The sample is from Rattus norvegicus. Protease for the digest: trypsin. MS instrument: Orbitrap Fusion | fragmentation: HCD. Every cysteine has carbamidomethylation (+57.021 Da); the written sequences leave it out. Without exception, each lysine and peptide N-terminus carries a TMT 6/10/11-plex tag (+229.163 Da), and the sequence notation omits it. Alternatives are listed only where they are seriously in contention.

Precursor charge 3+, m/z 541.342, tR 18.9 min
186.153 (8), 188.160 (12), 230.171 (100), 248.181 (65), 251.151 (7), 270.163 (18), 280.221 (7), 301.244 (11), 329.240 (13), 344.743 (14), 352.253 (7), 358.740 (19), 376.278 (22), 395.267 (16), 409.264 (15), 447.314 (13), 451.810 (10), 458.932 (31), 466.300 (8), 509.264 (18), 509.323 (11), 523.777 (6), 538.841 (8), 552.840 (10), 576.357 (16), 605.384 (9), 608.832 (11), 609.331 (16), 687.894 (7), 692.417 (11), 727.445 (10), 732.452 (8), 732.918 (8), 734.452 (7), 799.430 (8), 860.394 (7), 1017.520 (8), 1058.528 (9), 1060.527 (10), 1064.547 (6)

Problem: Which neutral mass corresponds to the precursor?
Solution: Evaluating 3 × (m/z − 1.00728) gives 1621.004 Da.

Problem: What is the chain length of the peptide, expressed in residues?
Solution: 9 amino acid residues.

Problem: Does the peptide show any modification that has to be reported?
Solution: Negative.

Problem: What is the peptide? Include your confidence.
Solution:
- KETLSSAAK (0.99)

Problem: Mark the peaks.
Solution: y1 (376.28), y2 (447.31), y4 (605.38), y5 (692.42), b2(2+) (358.74), b3(2+) (409.26), b5(2+) (509.32), b6(2+) (552.84), intact tag (230.17)